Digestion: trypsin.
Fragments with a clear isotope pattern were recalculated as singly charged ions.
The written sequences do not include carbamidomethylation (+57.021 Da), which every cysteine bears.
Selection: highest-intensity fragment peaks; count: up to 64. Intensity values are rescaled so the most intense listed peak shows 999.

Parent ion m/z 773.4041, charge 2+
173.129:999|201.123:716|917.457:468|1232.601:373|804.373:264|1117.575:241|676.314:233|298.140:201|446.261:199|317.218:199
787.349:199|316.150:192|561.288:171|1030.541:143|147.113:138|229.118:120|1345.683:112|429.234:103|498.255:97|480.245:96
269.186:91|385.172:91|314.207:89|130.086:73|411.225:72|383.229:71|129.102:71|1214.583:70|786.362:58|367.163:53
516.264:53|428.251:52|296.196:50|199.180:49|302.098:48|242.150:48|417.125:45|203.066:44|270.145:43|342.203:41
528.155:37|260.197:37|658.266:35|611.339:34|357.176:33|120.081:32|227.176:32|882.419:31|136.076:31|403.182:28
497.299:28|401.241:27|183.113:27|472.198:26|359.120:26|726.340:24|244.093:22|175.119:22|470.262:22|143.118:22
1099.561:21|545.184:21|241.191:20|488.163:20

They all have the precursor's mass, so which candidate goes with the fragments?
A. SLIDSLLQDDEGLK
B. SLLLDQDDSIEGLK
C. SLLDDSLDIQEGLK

It is A, SLIDSLLQDDEGLK.

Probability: 99%
Fragment ions: 129.102 (y1-H2O) | 130.086 (y1-NH3) | 147.113 (y1) | 173.129 (a2) | 183.113 (b2-H2O) | 199.180 (internal-LI-CO) | 201.123 (b2) | 203.066 (internal-DS) | 227.176 (internal-LI) | 229.118 (internal-ID) | 242.150 (internal-LQ) | 244.093 (internal-QD) | 260.197 (y2) | 296.196 (b3-H2O) | 298.140 (internal-IDS-H2O) | 302.098 (internal-DEG) | 314.207 (b3) | 316.150 (internal-IDS) | 317.218 (y3) | 342.203 (internal-LID) | 357.176 (internal-LQD) | 359.120 (internal-QDD) | 401.241 (a4) | 411.225 (b4-H2O) | 417.125 (internal-DDEG) | 428.251 (y4-H2O) | 429.234 (b4) | 446.261 (y4) | 470.262 (internal-LLQD) | 488.163 (internal-QDDE) | 498.255 (b5-H2O) | 516.264 (b5) | 561.288 (y5) | 611.339 (b6-H2O) | 676.314 (y6) | 786.362 (y7-H2O) | 787.349 (y7-NH3) | 804.373 (y7) | 917.457 (y8) | 1030.541 (y9) | 1099.561 (y10-H2O) | 1117.575 (y10) | 1214.583 (y11-H2O) | 1232.601 (y11) | 1345.683 (y12)